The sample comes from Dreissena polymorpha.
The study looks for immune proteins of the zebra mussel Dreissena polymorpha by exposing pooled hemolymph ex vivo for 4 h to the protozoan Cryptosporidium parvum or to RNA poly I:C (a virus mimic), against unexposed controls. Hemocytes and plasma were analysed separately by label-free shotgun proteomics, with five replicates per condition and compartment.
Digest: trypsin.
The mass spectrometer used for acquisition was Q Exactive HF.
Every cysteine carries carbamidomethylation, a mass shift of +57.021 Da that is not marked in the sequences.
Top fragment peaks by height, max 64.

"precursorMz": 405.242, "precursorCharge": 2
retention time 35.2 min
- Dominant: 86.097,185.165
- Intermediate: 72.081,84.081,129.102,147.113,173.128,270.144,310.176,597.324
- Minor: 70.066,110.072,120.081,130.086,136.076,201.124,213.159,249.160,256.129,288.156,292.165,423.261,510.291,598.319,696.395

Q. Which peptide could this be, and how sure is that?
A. LVSSLYK, high

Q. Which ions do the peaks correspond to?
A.
  72.081 Imm-V
  84.081 Imm-K-NH3
  86.097 Imm-L/I
  129.102 y1-H2O
  130.086 y1-NH3
  136.076 Imm-Y
  147.113 y1
  173.128 int SL-CO
  185.165 a2
  201.124 int SL
  213.159 b2
  270.144 int SSL-H2O
  288.156 int SSL
  292.165 y2-H2O
  310.176 y2
  423.261 y3
  510.291 y4
  597.324 y5
  696.395 y6

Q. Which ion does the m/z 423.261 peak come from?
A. For m/z 423.261, the assignment is y3: the last 3 residues (LYK), charge 1+.

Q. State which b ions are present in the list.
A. b2.

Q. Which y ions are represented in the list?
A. y1, y2, y3, y4, y5 and y6.

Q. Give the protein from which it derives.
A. Citrate synthase (DPMN_018783, A0A9D4NHY0), residues 377 to 383; it is shared, with other genes numbering 1.